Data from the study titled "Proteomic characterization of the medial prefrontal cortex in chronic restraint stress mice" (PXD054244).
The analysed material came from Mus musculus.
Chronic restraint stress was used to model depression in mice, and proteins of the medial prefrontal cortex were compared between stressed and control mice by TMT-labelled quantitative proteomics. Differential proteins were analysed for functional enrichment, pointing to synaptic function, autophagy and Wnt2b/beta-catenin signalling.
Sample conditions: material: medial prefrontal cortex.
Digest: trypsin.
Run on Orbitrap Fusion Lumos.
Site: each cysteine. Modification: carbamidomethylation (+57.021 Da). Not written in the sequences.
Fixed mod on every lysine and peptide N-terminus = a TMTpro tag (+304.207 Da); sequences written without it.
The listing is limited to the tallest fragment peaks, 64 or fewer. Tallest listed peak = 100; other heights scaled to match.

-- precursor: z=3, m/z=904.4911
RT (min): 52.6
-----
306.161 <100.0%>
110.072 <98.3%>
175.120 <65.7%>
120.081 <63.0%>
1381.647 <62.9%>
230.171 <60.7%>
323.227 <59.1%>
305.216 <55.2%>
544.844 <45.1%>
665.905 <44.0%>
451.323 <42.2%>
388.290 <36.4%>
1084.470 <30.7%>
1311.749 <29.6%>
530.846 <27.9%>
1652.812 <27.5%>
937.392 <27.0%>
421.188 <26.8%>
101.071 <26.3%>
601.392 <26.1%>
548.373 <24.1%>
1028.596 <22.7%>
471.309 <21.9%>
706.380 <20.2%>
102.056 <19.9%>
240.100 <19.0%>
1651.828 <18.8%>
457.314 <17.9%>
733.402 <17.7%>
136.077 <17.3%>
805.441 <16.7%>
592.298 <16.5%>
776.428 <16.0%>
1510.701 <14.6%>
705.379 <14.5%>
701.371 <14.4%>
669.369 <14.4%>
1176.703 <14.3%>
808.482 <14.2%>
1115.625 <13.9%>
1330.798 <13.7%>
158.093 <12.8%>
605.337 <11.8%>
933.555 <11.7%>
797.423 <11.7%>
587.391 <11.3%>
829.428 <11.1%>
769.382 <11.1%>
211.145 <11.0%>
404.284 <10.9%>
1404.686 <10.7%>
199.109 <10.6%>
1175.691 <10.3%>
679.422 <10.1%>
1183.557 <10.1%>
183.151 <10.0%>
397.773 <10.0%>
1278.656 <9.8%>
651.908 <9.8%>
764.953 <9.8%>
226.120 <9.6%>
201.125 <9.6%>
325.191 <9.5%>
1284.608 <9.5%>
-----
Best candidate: KGFFIEPTVFSNVTDDMR
Chance of being right: 99%
Not ruled out: none close
Calculated mass: 2710.4286 Da
Cleavages seen: 12 of 17
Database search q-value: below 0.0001
Species: Mus musculus
Precursor neutral mass: 2710.451 Da
Residues whose order the peaks leave open: K1-G2, S11-D15
Fragment assignments:
- y1, 175.120
- y2, 306.161
- y3, 421.188
- y8, 937.392
- y9, 1084.470
- y10, 1183.557
- y11, 1284.608
- y12, 1381.647
- y13, 1510.701
- b2^2, 397.773
- b3^2, 471.309
- b4^2, 544.844
- b5^2, 601.392
- b6, 1330.798
- b6^2, 665.905
- b8^2, 764.953
- y1-NH3, 158.093
- imm E, 102.056
- imm F, 120.081
- tag ion, 305.216